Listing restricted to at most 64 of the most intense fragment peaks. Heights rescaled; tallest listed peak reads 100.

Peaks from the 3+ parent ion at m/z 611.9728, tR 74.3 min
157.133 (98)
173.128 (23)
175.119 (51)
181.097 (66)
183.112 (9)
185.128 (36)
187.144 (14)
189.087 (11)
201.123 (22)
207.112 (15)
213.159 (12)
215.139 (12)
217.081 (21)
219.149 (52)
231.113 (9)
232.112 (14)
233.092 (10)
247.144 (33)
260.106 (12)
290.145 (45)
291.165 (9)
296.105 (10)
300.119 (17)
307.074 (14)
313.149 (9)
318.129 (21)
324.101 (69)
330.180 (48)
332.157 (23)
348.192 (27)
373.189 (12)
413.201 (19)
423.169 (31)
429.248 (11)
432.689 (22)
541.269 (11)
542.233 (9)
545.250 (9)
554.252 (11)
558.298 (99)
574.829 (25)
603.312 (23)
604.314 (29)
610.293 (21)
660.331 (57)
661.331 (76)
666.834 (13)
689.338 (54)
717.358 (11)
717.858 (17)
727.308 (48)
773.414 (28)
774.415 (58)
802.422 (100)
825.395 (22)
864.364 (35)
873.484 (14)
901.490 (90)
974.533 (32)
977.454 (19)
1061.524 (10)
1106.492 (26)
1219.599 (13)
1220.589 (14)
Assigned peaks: 157.133 a2 | 175.119 y1 | 185.128 b2 | 290.145 y2 | 300.119 int SET-H2O | 318.129 int SET | 432.689 y7++ | 542.233 y4 | 610.293 y10++ | 666.834 y11++ | 717.358 y12++ | 717.858 y12++ isotope | 727.308 y6 | 825.395 y14++ | 864.364 y7 | 977.454 y8 | 1106.492 y9
Interpretation: ALSETLIELHGQHDDR [99%]
PTMs: none | Molecular formula: C77H124N24O28 | Precursor mass error: -2.8 ppm | Share of listed intensity explained: 27% | Bonds covered: 11 of 15 | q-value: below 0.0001 | Protein's organism: Ruegeria pomeroyi | Precursor neutral mass: 1832.897 Da | Order taken from the database: A1-L2, S3-E4, G11-Q12, H13-D14
Probably mixed in: YC[Carbamidomethyl]VLMPNTAR, charge 2, m/z 612.80; its peaks: 324.101 b2 | 423.169 b3 | 558.298 y5 | 689.338 y6 | 802.422 y7 | 901.490 y8 | 1061.524 y9

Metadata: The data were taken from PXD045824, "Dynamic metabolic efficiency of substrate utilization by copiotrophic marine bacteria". Organisms in this study: Alteromonas macleodii and Ruegeria pomeroyi DSS-3. Recorded for this sample: strain: DSS-3; material: cells; medium: acetate. Cleavage enzyme: trypsin. The data come from Orbitrap Fusion.